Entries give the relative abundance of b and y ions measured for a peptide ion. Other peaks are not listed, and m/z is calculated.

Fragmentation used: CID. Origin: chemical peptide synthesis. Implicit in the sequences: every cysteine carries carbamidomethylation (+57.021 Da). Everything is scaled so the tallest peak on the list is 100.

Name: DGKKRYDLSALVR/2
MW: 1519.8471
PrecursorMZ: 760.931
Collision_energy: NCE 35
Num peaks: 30
274.19 1 y2
301.15 1 b3
374.71 1 b6²⁺
387.23 1 y7²⁺
387.27 1 y3
429.25 1 b4
458.31 1 y4
532.28 1 b9²⁺
545.34 1 y5
546.81 1 y9²⁺
567.80 1 b10²⁺
585.35 1 b5
610.86 1 y10²⁺
624.34 1 b11²⁺
658.42 17 y6
673.88 2 b12²⁺
674.91 2 y11²⁺
703.42 100 y12²⁺
748.41 2 b6
773.45 1 y7
863.44 10 b7
936.51 3 y8
976.52 1 b8
1063.55 1 b9
1092.62 1 y9
1134.59 1 b10
1220.71 1 y10
1247.67 1 b11
1346.74 3 b12
1348.81 1 y11

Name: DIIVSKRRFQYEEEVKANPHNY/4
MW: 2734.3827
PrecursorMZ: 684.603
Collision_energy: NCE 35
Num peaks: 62
217.10 1 y3²⁺
229.12 1 b2
271.50 1 b7³⁺
296.12 9 y2
314.83 1 y8³⁺
323.54 1 b8³⁺
342.20 3 b3
358.16 1 y6²⁺
372.56 1 b9³⁺
415.25 1 b10³⁺
422.21 4 y7²⁺
433.18 4 y3
441.27 2 b4
443.87 1 y11³⁺
471.74 13 y8²⁺
484.80 1 b8²⁺
498.23 1 y12³⁺
512.62 2 b12³⁺
528.30 1 b5
530.24 8 y4
536.26 4 y9²⁺
540.91 1 y13³⁺
555.63 2 b13³⁺
558.34 1 b9²⁺
598.64 7 b14³⁺
600.79 2 y10²⁺
622.37 3 b10²⁺
631.67 4 b15³⁺
641.97 2 y15³⁺
644.28 25 y5
656.40 8 b6
665.31 3 y11²⁺
694.00 1 y16³⁺
698.04 7 b17³⁺
715.32 17 y6
736.06 10 b18³⁺
746.84 1 y12²⁺
765.71 26 y18³⁺
768.41 19 b19³⁺
768.42 19 b12²⁺
798.74 2 y19³⁺
814.10 100 b20³⁺
832.94 17 b13²⁺
836.43 3 y20³⁺
843.41 4 y7
884.40 6 y14²⁺
897.46 83 b14²⁺
942.48 1 y8
947.00 38 b15²⁺
962.45 1 y15²⁺
968.60 1 b8
1011.04 6 b16²⁺
1040.50 1 y16²⁺
1046.56 1 b17²⁺
1071.52 1 y9
1103.58 3 b18²⁺
1104.55 1 y17²⁺
1115.67 1 b9
1197.60 1 y19²⁺
1220.64 1 b20²⁺
1535.83 1 b12
1767.80 1 y14

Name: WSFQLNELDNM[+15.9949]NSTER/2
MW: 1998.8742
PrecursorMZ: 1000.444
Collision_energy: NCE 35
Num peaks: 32
304.16 2 y2
405.21 9 y3
421.19 2 b3
492.24 11 y4
548.24 1 y9²⁺
549.25 7 b4
606.28 23 y5
662.33 14 b5
726.33 3 y12²⁺
753.32 16 y6
776.37 8 b6
790.35 7 y13²⁺
863.89 35 y14²⁺
867.36 59 y7
905.42 14 b7
907.40 4 y15²⁺
982.39 100 y8
1018.50 10 b8
1095.47 63 y9
1133.53 25 b9
1224.52 38 y10
1247.57 6 b10
1338.56 80 y11
1394.60 5 b11
1451.64 36 y12
1508.65 4 b12
1579.70 7 y13
1595.68 2 b13
1696.73 1 b14
1726.77 1 y14
1813.80 1 y15
1825.77 6 b15

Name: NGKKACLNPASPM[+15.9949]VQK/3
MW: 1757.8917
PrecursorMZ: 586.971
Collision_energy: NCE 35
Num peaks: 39
172.07 1 b2
250.15 1 b5²⁺
261.14 1 y4²⁺
275.17 2 y2
300.17 1 b3
309.67 2 y5²⁺
330.17 1 b6²⁺
353.18 2 y6²⁺
374.24 3 y3
386.71 8 b7²⁺
428.26 11 b4
437.23 69 y8²⁺
443.73 20 b8²⁺
492.26 5 b9²⁺
494.25 6 y9²⁺
499.30 4 b5
521.28 1 y4
527.78 29 b10²⁺
571.29 16 b11²⁺
618.33 29 y5
630.81 1 y11²⁺
659.33 3 b6
666.33 1 y12²⁺
693.34 8 b13²⁺
705.36 66 y6
730.37 7 y13²⁺
742.87 7 b14²⁺
772.41 12 b7
776.40 16 y7
794.42 4 y14²⁺
806.90 11 b15²⁺
822.93 2 y15²⁺
873.45 100 y8
886.46 25 b8
983.51 1 b9
987.49 4 y9
1054.55 1 b10
1100.58 1 y10
1141.58 1 b11

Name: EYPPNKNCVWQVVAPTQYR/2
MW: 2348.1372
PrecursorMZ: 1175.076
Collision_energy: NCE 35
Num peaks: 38
338.18 1 y2
390.17 1 b3
466.24 1 y3
487.22 1 b4
567.29 1 y4
601.26 1 b5
664.34 21 y5
708.82 1 b11²⁺
729.36 1 b6
735.38 23 y6
758.36 1 b12²⁺
807.89 1 b13²⁺
834.45 10 y7
843.40 1 b7
843.41 1 b14²⁺
874.95 1 y14²⁺
891.94 1 b15²⁺
931.97 1 y15²⁺
933.52 6 y8
942.46 1 b16²⁺
980.50 2 y16²⁺
1003.43 2 b8
1029.02 100 y17²⁺
1061.57 6 y9
1088.02 1 b18²⁺
1102.50 1 b9
1110.55 17 y18²⁺
1247.65 11 y10
1346.72 2 y11
1416.64 1 b11
1506.75 6 y12
1614.77 6 b13
1620.80 8 y13
1685.81 6 b14
1748.89 1 y14
1782.86 1 b15
1862.93 1 y15
1959.99 2 y16

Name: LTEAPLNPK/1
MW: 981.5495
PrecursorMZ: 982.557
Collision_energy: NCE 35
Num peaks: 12
344.18 1 b3
358.21 14 y3
415.22 5 b4
471.29 3 y4
512.27 4 b5
568.35 100 y5
625.36 8 b6
639.38 71 y6
739.40 50 b7
768.43 14 y7
836.45 4 b8
869.47 3 y8

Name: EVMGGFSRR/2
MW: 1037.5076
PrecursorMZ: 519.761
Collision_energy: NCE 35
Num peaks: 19
175.12 12 y1
229.12 8 b2
283.16 1 y4²⁺
311.67 3 y5²⁺
331.22 2 y2
340.19 8 y6²⁺
360.16 1 b3
405.71 32 y7²⁺
417.18 1 b4
418.25 3 y3
455.24 100 y8²⁺
474.20 2 b5
565.32 3 y4
621.27 2 b6
622.34 4 y5
679.36 11 y6
810.40 12 y7
864.40 22 b8
909.47 1 y8

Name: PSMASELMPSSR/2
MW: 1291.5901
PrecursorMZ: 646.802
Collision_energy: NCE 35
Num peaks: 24
185.09 1 b2
262.15 1 y2
316.13 6 b3
349.18 3 y3
387.17 12 b4
410.21 1 y7²⁺
446.24 100 y4
453.72 1 y8²⁺
474.20 6 b5
489.24 4 y9²⁺
577.28 51 y5
598.28 1 y11²⁺
603.24 11 b6
690.36 28 y6
716.33 24 b7
819.40 23 y7
847.37 35 b8
906.43 44 y8
944.42 2 b9
977.47 23 y9
1031.45 12 b10
1108.51 13 y10
1118.49 1 b11
1195.54 6 y11

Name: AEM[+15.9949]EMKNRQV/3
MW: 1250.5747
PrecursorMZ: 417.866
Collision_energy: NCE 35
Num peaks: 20
201.09 15 b2
246.14 1 y2
258.65 1 y4²⁺
322.70 4 y5²⁺
348.12 2 b3
368.65 1 b6²⁺
388.22 26 y6²⁺
425.68 1 b7²⁺
452.74 9 y7²⁺
477.16 6 b4
503.73 2 b8²⁺
516.29 5 y4
526.25 100 y8²⁺
567.76 3 b9²⁺
590.78 28 y9²⁺
608.21 2 b5
644.38 1 y5
736.30 1 b6
775.42 1 y6
904.47 1 y7

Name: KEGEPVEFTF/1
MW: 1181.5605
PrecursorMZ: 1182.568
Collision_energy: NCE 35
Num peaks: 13
414.20 1 y3
444.21 8 b4
541.26 2 b5
543.24 3 y4
640.33 30 b6
642.31 1 y5
739.37 100 y6
769.37 68 b7
868.41 5 y7
916.44 97 b8
925.43 9 y8
1017.49 87 b9
1054.47 10 y9

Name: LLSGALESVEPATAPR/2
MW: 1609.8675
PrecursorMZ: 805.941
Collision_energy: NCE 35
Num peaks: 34
227.18 1 b2
272.17 6 y2
314.21 1 b3
343.21 10 y3
371.23 1 b4
442.27 8 b5
444.26 4 y4
464.25 1 y9²⁺
515.29 2 y5
528.77 1 y10²⁺
555.35 10 b6
585.31 1 y11²⁺
612.35 100 y6
649.34 1 y13²⁺
684.39 19 b7
692.86 11 y14²⁺
741.39 92 y7
749.40 1 y15²⁺
771.42 11 b8
840.46 30 y8
870.49 20 b9
927.49 57 y9
999.54 42 b10
1056.53 47 y10
1096.59 1 b11
1167.63 3 b12
1169.62 22 y11
1240.65 2 y12
1268.67 10 b13
1297.67 3 y13
1339.71 7 b14
1384.71 4 y14
1436.76 1 b15
1497.79 1 y15

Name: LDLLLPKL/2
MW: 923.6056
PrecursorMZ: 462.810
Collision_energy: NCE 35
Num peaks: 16
132.10 1 y1
229.12 61 b2
260.20 7 y2
342.20 29 b3
348.75 10 y6²⁺
357.25 60 y3
397.26 36 b7²⁺
406.27 7 y7²⁺
455.29 27 b4
470.33 47 y4
568.37 39 b5
583.42 37 y5
665.42 2 b6
696.50 100 y6
793.52 11 b7
811.53 5 y7